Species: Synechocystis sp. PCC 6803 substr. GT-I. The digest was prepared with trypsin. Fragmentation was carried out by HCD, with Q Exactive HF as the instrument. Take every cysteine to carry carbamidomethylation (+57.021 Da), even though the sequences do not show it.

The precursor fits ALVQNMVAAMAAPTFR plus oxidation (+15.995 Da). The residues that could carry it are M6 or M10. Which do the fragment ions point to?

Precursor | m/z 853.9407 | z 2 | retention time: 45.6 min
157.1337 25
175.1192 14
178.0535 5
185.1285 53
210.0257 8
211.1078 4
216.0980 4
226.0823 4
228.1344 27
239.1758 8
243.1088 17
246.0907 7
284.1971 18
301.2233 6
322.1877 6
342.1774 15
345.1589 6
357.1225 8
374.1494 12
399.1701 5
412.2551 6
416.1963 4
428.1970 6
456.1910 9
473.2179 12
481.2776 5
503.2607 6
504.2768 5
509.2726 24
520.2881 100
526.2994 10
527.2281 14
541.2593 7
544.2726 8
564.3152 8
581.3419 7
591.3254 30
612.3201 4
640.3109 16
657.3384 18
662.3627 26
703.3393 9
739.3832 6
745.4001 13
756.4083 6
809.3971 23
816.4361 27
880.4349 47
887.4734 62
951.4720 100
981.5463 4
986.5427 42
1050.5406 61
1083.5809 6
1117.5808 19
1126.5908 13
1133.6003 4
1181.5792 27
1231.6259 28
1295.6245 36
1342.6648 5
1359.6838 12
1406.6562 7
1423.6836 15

Agreement with y8 at 880.4349, y9 at 951.4720 and y10 at 1050.5406 is found for M10 but not for M6. The modification lies on M10, hence ALVQNMVAAM[Oxidation]AAPTFR.

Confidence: high, 99%
Ion assignments: [(175.12, "y1"), (322.19, "y2"), (520.29, "y4"), (591.33, "y5"), (662.36, "y6"), (809.40, "y7"), (880.43, "y8"), (951.47, "y9"), (1050.54, "y10"), (1181.58, "y11"), (1295.62, "y12"), (1423.68, "y13"), (185.13, "b2"), (284.20, "b3"), (412.26, "b4"), (526.30, "b5"), (657.34, "b6"), (756.41, "b7"), (503.26, "y4-NH3"), (745.40, "y7-CH4SO"), (816.44, "y8-CH4SO"), (887.47, "y9-CH4SO"), (986.54, "y10-CH4SO"), (1117.58, "y11-CH4SO"), (1231.63, "y12-CH4SO"), (1359.68, "y13-CH4SO"), (1406.66, "y13-NH3"), (703.34, "y13-H2O^2"), (509.27, "b5-NH3"), (640.31, "b6-NH3"), (739.38, "b7-NH3"), (157.13, "a2"), (228.13, "internal-VQ"), (243.11, "internal-QN"), (246.09, "internal-NM"), (342.18, "internal-VQN"), (345.16, "internal-NMV"), (374.15, "internal-QNM"), (416.20, "internal-NMVA"), (473.22, "internal-VQNM")]